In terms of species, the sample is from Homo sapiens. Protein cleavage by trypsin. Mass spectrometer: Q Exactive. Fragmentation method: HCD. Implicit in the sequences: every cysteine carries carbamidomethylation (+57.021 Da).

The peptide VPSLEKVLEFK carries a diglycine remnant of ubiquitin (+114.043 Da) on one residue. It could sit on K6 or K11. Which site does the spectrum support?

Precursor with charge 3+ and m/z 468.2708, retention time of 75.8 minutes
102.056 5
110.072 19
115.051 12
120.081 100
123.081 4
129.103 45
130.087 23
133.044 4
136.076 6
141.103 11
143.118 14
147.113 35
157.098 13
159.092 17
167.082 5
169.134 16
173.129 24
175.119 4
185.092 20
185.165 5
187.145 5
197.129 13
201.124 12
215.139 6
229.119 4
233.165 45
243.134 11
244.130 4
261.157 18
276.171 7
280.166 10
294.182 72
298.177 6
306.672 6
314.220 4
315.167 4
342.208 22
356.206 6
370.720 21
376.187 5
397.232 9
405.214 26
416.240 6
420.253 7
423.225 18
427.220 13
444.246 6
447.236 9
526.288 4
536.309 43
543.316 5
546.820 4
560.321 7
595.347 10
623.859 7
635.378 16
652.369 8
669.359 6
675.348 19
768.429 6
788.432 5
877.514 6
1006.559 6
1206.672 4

The observation of y1 at 147.113, y2 at 294.182 and y4 at 536.309 is consistent with K6 and inconsistent with K11. The modified residue is K6: VPSLEK[GG]VLEFK.

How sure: 99%
Interpreted peaks:
ion	m/z
Imm-E	102.056
Imm-F	120.081
y1-H2O	129.103
y1-NH3	130.087
y1	147.113
int. PS-CO	157.098
int. PS-H2O	167.082
a2	169.134
int. SL-CO	173.129
int. PS	185.092
b2	197.129
int. SL	201.124
int. LE-CO	215.139
int. LE	243.134
y2-H2O	276.171
int. PSL-H2O	280.166
y2	294.182
int. PSL	298.177
y3-H2O	405.214
y3	423.225
int. PSLE	427.220
b5	526.288
y4	536.309
y8^2	560.321
y5	635.378
y10^2	652.369
int. PSLEK[GG]	669.359
b6	768.429
y6	877.514
y7	1006.559
y9	1206.672